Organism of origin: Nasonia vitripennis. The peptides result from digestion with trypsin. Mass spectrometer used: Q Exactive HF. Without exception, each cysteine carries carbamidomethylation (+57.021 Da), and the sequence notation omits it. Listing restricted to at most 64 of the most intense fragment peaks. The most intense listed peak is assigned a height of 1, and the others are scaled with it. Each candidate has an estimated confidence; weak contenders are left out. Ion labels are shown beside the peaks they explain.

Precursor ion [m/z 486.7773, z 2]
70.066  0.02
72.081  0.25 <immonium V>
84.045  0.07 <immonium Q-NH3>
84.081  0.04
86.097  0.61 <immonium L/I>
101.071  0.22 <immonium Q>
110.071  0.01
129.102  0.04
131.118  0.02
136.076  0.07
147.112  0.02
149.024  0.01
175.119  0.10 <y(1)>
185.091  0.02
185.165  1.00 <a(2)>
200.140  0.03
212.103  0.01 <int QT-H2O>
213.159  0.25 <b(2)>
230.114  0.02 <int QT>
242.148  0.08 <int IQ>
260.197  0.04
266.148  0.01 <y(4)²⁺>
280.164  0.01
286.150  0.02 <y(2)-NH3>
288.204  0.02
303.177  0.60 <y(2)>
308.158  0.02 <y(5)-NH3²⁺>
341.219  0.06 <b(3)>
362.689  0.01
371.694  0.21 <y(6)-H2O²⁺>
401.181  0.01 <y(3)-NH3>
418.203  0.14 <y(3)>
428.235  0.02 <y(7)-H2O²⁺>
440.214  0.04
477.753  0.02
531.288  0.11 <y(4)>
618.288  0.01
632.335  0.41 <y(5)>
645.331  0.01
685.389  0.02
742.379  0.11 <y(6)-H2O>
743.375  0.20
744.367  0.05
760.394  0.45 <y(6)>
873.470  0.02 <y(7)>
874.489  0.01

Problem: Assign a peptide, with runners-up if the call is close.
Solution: VIQTLDQR (0.99)

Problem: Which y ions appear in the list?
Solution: y1, y2, y3, y4, y5, y6 and y7.

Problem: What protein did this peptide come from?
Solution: Uncharacterized protein (A0A7M7T8T3), residues 278 to 285.